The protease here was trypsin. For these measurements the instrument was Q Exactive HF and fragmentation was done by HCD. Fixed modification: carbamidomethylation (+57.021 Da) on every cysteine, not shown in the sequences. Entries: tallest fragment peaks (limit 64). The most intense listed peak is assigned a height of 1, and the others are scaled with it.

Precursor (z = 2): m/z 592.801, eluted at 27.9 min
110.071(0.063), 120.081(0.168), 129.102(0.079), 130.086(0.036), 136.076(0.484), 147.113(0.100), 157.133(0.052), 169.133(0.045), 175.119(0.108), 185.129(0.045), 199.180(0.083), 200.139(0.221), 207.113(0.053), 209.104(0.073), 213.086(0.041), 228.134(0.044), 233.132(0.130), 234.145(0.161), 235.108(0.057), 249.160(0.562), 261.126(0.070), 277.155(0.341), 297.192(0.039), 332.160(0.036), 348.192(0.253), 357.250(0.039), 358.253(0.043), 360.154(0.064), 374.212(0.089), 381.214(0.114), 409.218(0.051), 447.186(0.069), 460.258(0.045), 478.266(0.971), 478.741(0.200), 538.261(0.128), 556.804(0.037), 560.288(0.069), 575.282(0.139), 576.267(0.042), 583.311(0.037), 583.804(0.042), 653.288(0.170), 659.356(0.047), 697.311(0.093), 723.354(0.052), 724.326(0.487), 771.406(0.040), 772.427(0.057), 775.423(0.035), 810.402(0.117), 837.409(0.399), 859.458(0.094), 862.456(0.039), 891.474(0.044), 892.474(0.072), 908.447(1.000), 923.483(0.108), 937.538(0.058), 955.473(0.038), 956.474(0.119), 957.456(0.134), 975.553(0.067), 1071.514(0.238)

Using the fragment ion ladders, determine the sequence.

The precursor, m/z 592.801 with charge state 2+, has neutral mass 1183.587 Da.

y series, C-terminal end first, starting from the mass of water plus a proton (19.018):
y1 175.119: +156.101 = R
y3 409.218: +234.099 = a gap, perhaps A + Y, or F + S, or H + P
y4 538.261: +129.043 = E
y5 653.288: +115.027 = D
y6 724.326: +71.038 = A
y7 837.409: +113.083 = L/I
y8 908.447: +71.038 = A
y9 1071.514: +163.067 = Y
Remaining mass between the last y ion and MH+: 113.08 = L/I

Series: b; read from: N-terminus; start: a proton (1.007):
b2 277.155: +276.148 = a gap, perhaps L/I + Y
b3 348.192: +71.037 = A

Together the steps give LYALADE[234.099 Da]R, with each open stretch written as its mass. Read L as L or I.

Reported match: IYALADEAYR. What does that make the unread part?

AY weighs 234.100, for the gap of 234.099.
Whole peptide: calculated 1183.587 Da, measured 1183.587.

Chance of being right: 0.99
Peaks accounted for:
* 175.12 = y1
* 409.22 = y3
* 538.26 = y4
* 653.29 = y5
* 724.33 = y6
* 837.41 = y7
* 908.45 = y8
* 1071.51 = y9
* 277.16 = b2
* 348.19 = b3
* 249.16 = a2
* 157.13 = AL-CO internal
* 185.13 = AL internal
* 207.11 = YA-CO internal
* 235.11 = YA internal
* 136.08 = imm. Y